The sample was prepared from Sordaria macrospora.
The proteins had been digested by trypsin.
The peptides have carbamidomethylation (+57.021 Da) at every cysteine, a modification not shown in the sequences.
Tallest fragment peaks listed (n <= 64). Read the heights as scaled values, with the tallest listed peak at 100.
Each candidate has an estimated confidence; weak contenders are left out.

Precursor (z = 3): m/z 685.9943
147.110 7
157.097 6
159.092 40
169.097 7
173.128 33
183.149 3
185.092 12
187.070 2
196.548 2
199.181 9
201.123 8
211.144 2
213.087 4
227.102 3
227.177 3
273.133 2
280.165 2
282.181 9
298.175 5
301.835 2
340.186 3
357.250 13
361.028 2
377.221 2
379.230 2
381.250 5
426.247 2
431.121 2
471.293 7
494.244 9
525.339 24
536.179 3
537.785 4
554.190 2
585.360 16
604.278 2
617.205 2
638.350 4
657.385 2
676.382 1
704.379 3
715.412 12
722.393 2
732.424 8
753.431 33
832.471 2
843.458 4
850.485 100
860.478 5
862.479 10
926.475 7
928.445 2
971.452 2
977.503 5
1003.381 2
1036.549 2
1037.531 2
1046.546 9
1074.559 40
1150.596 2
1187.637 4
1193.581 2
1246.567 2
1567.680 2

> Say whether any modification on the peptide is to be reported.
Yes. On the peptide: oxidation on M6.

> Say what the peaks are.
147.110 → y1
357.250 → y3
525.339 → y5
753.431 → y7
377.221 → y7^2+
850.485 → y8
1036.549 → y9
1150.596 → y10
704.379 → y12^2+
928.445 → y16^2+
201.123 → b2
1003.381 → b9-17
173.128 → a2
169.097 → internal-PA
183.149 → internal-PI-28
211.144 → internal-PI
282.181 → internal-API
494.244 → internal-PPMPA
159.092 → W immonium

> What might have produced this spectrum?
1) TVEDGM[Oxidation]WANWPPMPAPIK (confidence 99%)
Likely also present: SPLPDFPFPNIK [z=2] - b2 185.092, b3 298.175, y4 471.293, y6 715.412, y7 862.479, y8 977.503, y9 1074.559, y10 1187.637